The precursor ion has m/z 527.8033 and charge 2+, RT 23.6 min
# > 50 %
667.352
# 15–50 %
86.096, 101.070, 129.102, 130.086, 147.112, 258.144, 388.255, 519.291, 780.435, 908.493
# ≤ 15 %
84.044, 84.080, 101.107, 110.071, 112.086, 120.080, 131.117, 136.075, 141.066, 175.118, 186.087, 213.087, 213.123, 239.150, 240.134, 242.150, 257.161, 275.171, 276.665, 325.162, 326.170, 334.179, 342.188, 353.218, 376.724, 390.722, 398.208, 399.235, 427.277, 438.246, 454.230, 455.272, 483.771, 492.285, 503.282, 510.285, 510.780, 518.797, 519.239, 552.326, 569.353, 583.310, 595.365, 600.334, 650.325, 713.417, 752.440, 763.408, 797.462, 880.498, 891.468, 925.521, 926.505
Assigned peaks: y(1) +K 147.112 | y(2) +Q 275.171 | y(3) +L 388.255 | y(4) +D 503.282 | y(5) +P 600.334 | y(6) +L 713.417 | y(8)²⁺ +NR 492.285 | b(2) +AN 186.087 | b(3) +R 342.188 | b(4) +L 455.272 | b(5) +P 552.326 | b(5)²⁺ 276.665 | b(6) +D 667.352 | b(6)²⁺ 334.179 | b(7) +L 780.435 | b(7)²⁺ 390.722 | b(8) +Q 908.493 | y(1)-H2O 129.102 | y(1)-NH3 130.086 | y(2)-H2O 257.161 | y(2)-NH3 258.144 | y(5)-NH3 583.310 | y(8)-NH3²⁺ 483.771 | b(3)-NH3 325.162 | b(4)-NH3 438.246 | b(6)-NH3 650.325 | b(7)-NH3 763.408 | b(8)-NH3 891.468 | a(4) 427.277 | a(7) 752.440 | a(8) 880.498 | p-H2O²⁺ 518.797 | p-NH3²⁺ 519.291 | int. PD 213.087 | int. LQ 242.150 | int. LPD 326.170 | int. PDLQ 454.230 | imm(Q-NH3) 84.044 | imm(K-NH3) 84.080 | imm(L/I) 86.096 | imm(Q) 101.070 | imm(K) 101.107 | imm(R-NH3) 112.086
Proposed peptides:
1) ANRLPDLQK (99%)
Chemical formula: C45H79N15O14; Monoisotopic mass: 1053.5931 Da; Bonds covered: 8 of 8; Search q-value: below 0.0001; Precursor neutral mass: 1053.592 Da; Order not fixed by the main ion series: none

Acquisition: Taxonomy: Prevotella intermedia ATCC 25611 = DSM 20706. Recorded for this sample: strain: ATCC 25611; medium: brain-heart infusion and tryptic soy broth with hemin, vitamin K and cysteine; time: 24 h growth. Digestion protease: trypsin. Mass spectrometer used: Orbitrap Fusion Lumos.